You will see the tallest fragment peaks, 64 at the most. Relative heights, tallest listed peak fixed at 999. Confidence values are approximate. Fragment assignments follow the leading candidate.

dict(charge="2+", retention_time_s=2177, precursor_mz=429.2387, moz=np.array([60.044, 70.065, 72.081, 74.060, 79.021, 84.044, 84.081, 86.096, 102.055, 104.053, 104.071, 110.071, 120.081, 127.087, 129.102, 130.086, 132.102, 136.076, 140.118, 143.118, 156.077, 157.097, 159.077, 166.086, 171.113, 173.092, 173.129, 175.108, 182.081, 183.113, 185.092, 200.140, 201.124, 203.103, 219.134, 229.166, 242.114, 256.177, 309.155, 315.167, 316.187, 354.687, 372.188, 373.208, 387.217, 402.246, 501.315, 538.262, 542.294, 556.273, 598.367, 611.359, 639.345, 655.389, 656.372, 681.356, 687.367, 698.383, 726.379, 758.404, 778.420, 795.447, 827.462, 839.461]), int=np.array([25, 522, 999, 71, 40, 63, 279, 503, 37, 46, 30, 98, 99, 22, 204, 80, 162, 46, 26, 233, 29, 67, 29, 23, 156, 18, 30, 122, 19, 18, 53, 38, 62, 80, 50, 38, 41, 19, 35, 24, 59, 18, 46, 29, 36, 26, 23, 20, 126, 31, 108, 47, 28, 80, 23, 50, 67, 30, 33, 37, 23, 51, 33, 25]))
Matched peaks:
* 132.102 = y1
* 219.134 = y2
* 316.187 = y3
* 373.208 = y4
* 687.367 = y7
* 758.404 = y8
* 171.113 = b2
* 542.294 = b6
* 639.345 = b7
* 726.379 = b8
* 201.124 = y2-H2O
* 354.687 = b8-H2O(2+)
* 143.118 = a2
* 698.383 = a8
* 157.097 = int. PS-CO
* 185.092 = int. PS
* 200.140 = int. AK
* 242.114 = int. GPS
* 315.167 = int. AKD
* 372.188 = int. KDAG
* 60.044 = immonium S
* 70.065 = immonium P
* 72.081 = immonium V
* 84.081 = immonium K-NH3
* 86.096 = immonium L/I
Match: VAKDAGPSL (high, 85%) or GLGKDAPSL (very low, 15%)
Modifications: none; Molecular formula: C37H64N10O13; Theoretical neutral mass: 856.4654 Da; Matched intensity: 66%; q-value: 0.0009; Organism: Homo sapiens; Order taken from the database: K3-A5

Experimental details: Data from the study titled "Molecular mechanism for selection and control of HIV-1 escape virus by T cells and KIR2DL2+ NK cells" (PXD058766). Species in the dataset: Homo sapiens and Human immunodeficiency virus 1. Sample conditions: strain: CD4.221-C*12:02; material: B lymphoblastoid cells; treatment: HIV-1 NL4-3 PolV472A infection; genotype: virus Pol V472A mutant; time: 3 days post infection; extract: HLA class I peptides (W6/32 immunoprecipitation); fraction: even fraction pool. The peptides went into the measurement without being digested by a protease. Instrument | Q Exactive HF.